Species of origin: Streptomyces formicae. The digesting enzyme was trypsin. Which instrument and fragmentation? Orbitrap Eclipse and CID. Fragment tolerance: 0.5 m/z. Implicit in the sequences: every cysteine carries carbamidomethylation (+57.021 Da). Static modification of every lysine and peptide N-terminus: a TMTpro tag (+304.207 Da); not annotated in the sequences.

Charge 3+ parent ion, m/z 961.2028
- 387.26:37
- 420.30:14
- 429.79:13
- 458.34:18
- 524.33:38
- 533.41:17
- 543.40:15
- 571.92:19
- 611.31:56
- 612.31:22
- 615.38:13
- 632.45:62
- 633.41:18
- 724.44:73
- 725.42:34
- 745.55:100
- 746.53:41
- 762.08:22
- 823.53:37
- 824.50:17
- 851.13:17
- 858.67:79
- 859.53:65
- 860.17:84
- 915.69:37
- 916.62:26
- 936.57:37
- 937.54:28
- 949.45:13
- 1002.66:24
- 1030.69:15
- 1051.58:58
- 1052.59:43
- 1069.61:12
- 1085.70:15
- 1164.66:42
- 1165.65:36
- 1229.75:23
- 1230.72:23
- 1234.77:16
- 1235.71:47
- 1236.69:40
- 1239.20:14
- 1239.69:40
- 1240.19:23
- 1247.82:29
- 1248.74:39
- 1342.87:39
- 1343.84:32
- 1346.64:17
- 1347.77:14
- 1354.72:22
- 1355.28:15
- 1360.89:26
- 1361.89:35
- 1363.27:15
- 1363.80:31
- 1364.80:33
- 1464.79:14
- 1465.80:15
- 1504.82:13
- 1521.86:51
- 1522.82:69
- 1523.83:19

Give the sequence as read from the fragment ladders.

The precursor at m/z 961.2028, charge 3+, has a neutral mass of 2880.587 Da.

Reading the y ions from the C-terminus, with water plus a proton (19.018) as the start:
y 387.26: +368.24 = a gap, not read here
y 524.33: +137.07 = H
y 611.31: +86.98 = S
y 724.44: +113.13 = L/I
y 823.53: +99.09 = V
y 936.57: +113.04 = L/I
y 1051.58: +115.01 = D
y 1164.66: +113.08 = L/I
y 1235.71: +71.05 = A
y 1363.80: +128.09 = Q
y 1464.79: +100.99 = T
y 1521.86: +57.07 = G
From the final y ion to the full peptide (MH+): 1359.73 = a gap, not read here

Reading the b ions from the N-terminus, with a proton (1.007) as the start:
b1 420.30: +419.29 = D with the terminal +304.21
b2 533.41: +113.11 = L/I
b3 632.45: +99.04 = V
b4 745.55: +113.10 = L/I
b5 858.67: +113.12 = L/I
b6 915.69: +57.02 = G
b7 1002.66: +86.97 = S
b 1247.82: +245.16 = a gap consistent with M + N
b 1360.89: +113.07 = L/I

Putting the steps together: DLVLLGS[245.16 Da]LGTQALDLVLSH[368.24 Da]. This is not a full sequence. L = Leu or Ile.

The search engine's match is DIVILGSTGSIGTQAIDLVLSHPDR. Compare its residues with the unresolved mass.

245.16: TGS, 245.101 by calculation
368.24: PDR, 368.181 by calculation
Whole peptide: calculated 2880.588 Da, measured 2880.587.

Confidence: 0.99
Fragment annotation: 387.26 [y3] | 420.30 [b1] | 458.34 [b6++] | 524.33 [y4] | 533.41 [b2] | 611.31 [y5] | 612.31 [y5 isotope] | 632.45 [b3] | 633.41 [b3 isotope] | 724.44 [y6] | 725.42 [y6 isotope] | 745.55 [b4] | 746.53 [b4 isotope] | 823.53 [y7] | 824.50 [y7 isotope] | 858.67 [b5] | 915.69 [b6] | 916.62 [b6 isotope] | 936.57 [y8] | 937.54 [y8 isotope] | 1002.66 [b7] | 1051.58 [y9] | 1052.59 [y9 isotope] | 1085.70 [b8-H2O] | 1164.66 [y10] | 1165.65 [y10 isotope] | 1229.75 [b10-H2O] | 1235.71 [y11] | 1236.69 [y11 isotope] | 1247.82 [b10] | 1342.87 [b11-H2O] | 1343.84 [b11-H2O isotope] | 1354.72 [b24++] | 1360.89 [b11] | 1363.80 [y12] | 1364.80 [y12 isotope] | 1464.79 [y13] | 1465.80 [y13 isotope] | 1504.82 [y14-NH3] | 1521.86 [y14]